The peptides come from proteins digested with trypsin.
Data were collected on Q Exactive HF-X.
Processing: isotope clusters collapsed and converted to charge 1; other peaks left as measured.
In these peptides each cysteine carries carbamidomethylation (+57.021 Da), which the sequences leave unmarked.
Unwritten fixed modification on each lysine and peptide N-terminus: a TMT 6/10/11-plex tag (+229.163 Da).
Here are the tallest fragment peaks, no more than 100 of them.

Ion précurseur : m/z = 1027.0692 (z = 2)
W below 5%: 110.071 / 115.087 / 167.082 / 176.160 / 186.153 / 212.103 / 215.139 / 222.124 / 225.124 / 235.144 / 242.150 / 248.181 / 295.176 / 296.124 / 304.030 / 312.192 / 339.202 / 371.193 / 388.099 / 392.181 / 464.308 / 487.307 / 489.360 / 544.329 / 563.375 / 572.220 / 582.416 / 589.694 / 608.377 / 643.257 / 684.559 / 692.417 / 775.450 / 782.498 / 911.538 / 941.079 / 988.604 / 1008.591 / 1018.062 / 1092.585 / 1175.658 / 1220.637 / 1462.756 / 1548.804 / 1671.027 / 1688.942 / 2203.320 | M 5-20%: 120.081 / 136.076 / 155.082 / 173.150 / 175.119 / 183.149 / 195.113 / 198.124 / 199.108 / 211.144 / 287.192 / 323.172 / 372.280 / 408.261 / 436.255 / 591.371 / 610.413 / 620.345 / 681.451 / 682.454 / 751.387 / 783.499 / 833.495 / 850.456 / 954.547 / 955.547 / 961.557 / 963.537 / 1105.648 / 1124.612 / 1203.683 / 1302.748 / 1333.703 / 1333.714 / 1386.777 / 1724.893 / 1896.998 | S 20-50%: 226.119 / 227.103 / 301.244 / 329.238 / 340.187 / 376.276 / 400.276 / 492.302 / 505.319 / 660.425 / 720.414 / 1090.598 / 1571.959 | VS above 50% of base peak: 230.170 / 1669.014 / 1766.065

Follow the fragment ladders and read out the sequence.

At charge 2+, a precursor m/z of 1027.0692 gives a neutral mass of 2052.124 Da.

We read the y series from the C-terminus, starting from water plus a proton (19.018):
y1 376.276: +357.258 = K(+229.16)
y2 505.319: +129.043 = E
y3 620.345: +115.026 = D
y4 751.387: +131.042 = M
y5 850.456: +99.069 = V
y6 963.537: +113.081 = L/I
y7 1092.585: +129.048 = E
y8 1220.637: +128.052 = Q
y9 1333.714: +113.077 = L/I
y10 1462.756: +129.042 = E
y12 1724.893: +262.137 = a gap that may be V + Y (this step gives no order)
Mass difference, last y ion to MH+: 328.24 = V with the terminal +229.16

b series | from N-terminus | start H+ (1.007):
b1 329.238: +328.231 = V with the terminal +229.16
b2 492.302: +163.064 = Y
b3 591.371: +99.069 = V
b4 720.414: +129.043 = E
b5 833.495: +113.081 = L/I
b6 961.557: +128.062 = Q
b7 1090.598: +129.041 = E
b8 1203.683: +113.085 = L/I
b9 1302.748: +99.065 = V

Record: peptide VYVELQELVMDEK, matched; mass 2052.122 Da, calculated. The steps do not tell L from I, so the letters chosen there are not shown by the ladders.

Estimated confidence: 99%
Annotated peaks:
| m/z | ion |
|---|---|
| 136.076 | Imm-Y |
| 230.170 | cleaved tag |
| 301.244 | a1 |
| 329.238 | b1 |
| 371.193 | internal-ELQ |
| 376.276 | y1 |
| 392.181 | internal-YVE |
| 464.308 | a2 |
| 487.307 | y2-H2O |
| 492.302 | b2 |
| 505.319 | y2 |
| 563.375 | a3 |
| 591.371 | b3 |
| 620.345 | y3 |
| 692.417 | a4 |
| 720.414 | b4 |
| 751.387 | y4 |
| 833.495 | b5 |
| 850.456 | y5 |
| 961.557 | b6 |
| 963.537 | y6 |
| 1018.062 | prec-H2O^2+ |
| 1090.598 | b7 |
| 1092.585 | y7 |
| 1203.683 | b8 |
| 1220.637 | y8 |
| 1302.748 | b9 |
| 1333.714 | y9 |
| 1462.756 | y10 |
| 1724.893 | y12 |